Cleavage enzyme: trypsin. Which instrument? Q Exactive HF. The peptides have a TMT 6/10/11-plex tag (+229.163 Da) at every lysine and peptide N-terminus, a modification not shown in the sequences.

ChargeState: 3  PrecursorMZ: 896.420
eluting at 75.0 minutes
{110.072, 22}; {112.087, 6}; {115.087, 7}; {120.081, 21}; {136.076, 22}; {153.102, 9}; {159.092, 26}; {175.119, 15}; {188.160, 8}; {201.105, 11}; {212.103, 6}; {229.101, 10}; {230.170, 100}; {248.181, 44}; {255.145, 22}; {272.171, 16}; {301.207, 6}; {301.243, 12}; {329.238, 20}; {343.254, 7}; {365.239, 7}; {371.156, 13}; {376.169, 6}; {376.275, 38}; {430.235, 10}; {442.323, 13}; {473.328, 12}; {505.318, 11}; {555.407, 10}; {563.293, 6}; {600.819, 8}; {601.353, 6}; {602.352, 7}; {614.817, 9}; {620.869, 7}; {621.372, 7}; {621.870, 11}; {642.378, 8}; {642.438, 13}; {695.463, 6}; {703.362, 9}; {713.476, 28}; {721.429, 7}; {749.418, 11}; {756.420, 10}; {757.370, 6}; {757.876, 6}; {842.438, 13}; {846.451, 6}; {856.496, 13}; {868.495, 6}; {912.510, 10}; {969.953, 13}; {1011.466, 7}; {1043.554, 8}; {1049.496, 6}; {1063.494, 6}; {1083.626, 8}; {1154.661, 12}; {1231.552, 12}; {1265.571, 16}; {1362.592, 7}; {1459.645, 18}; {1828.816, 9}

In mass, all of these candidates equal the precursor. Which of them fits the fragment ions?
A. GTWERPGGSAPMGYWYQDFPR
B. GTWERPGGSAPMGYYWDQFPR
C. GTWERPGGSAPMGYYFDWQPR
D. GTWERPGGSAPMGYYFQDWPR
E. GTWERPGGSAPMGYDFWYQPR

Option E. How many b and y ions match? 11 for A, 11 for B, 11 for C, 11 for D and 13 for E.

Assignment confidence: confident
Interpreted peaks: immonium R-NH3 112.087 | immonium F 120.081 | immonium Y 136.076 | immonium W 159.092 | y1 175.119 | int(PGG) 212.103 | whole tag 230.170 | y2-NH3 255.145 | y2 272.171 | b5++ 430.235 | y4 563.293 | b10++ 614.817 | b4 703.362 | b13++ 757.370 | b13++ iso1 757.876 | b5-NH3 842.438 | b16++ 969.953 | y7 1011.466 | y9 1231.552 | y10 1362.592 | y11 1459.645 | y16 1828.816